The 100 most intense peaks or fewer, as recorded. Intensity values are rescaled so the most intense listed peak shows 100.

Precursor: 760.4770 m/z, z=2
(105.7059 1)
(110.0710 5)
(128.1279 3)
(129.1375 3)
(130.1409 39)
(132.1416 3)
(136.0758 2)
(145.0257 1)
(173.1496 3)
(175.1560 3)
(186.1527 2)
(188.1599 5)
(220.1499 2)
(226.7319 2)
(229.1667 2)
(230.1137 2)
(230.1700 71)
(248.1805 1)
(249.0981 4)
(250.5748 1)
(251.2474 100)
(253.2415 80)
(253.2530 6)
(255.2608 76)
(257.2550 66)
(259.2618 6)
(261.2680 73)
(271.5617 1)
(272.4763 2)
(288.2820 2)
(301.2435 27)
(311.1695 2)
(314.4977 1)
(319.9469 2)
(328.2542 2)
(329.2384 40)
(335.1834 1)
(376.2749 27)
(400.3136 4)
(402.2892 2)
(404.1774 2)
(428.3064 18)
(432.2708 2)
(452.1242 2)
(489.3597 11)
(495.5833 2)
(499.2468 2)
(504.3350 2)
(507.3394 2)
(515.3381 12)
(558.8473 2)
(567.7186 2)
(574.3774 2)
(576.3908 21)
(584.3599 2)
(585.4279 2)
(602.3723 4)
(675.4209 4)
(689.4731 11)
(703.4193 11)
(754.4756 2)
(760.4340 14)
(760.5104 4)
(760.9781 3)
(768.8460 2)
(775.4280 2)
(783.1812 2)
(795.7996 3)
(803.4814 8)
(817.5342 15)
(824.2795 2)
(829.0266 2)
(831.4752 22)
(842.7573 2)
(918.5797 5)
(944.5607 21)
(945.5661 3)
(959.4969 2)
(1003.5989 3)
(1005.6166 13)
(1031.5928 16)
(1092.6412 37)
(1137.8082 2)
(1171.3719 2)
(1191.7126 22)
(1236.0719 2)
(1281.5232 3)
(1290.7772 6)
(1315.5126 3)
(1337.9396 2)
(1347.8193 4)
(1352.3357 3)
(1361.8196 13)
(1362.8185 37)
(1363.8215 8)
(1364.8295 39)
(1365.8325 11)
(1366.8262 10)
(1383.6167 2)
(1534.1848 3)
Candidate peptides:
1. [TMT6plex]-VVSSTGALSLK[TMT6plex] | 99%
Formula: C62[13C]8H124N14[15N]2O20
Monoisotopic mass: 1518.9387 Da
Matched intensity: 42%
Bonds covered: 9 of 10
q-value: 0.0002
Source protein: Dihydrolipoyl dehydrogenase (MGAL_10B044191, A0A8B6DQH5)
Protein positions: 196-206
Protein's organism: Mytilus galloprovincialis
Observed mass: 1518.939 Da
Order not shown by the fragments: G6-A7
Assignments:
m/z 376.2749: y_1
m/z 489.3597: y_2
m/z 576.3908: y_3
m/z 689.4731: y_4
m/z 817.5342: y_6
m/z 918.5797: y_7
m/z 1005.6166: y_8
m/z 1092.6412: y_9
m/z 1191.7126: y_10
m/z 329.2384: b_1
m/z 428.3064: b_2
m/z 515.3381: b_3
m/z 602.3723: b_4
m/z 703.4193: b_5
m/z 831.4752: b_7
m/z 944.5607: b_8
m/z 1031.5928: b_9
m/z 584.3599: b_4-H2O
m/z 301.2435: a_1
m/z 400.3136: a_2
m/z 574.3774: a_4
m/z 675.4209: a_5
m/z 803.4814: a_7
m/z 1003.5989: a_9
m/z 230.1137: TGA internal
m/z 230.1700: intact tag
m/z 128.1279: reporter
m/z 129.1375: reporter
m/z 130.1409: reporter
m/z 945.5661: b_8 isotope

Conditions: The sample derives from Mytilus galloprovincialis. Conditions of this sample: run type: fraction series; material: gills; mixed conditions: control, solvent control (acetone) and TDCPP 10 µg/L at 7 and 28 days; extract: high pH reversed-phase peptide fraction; fraction: fraction 7. Digested with trypsin. Instrument: LTQ Orbitrap Elite.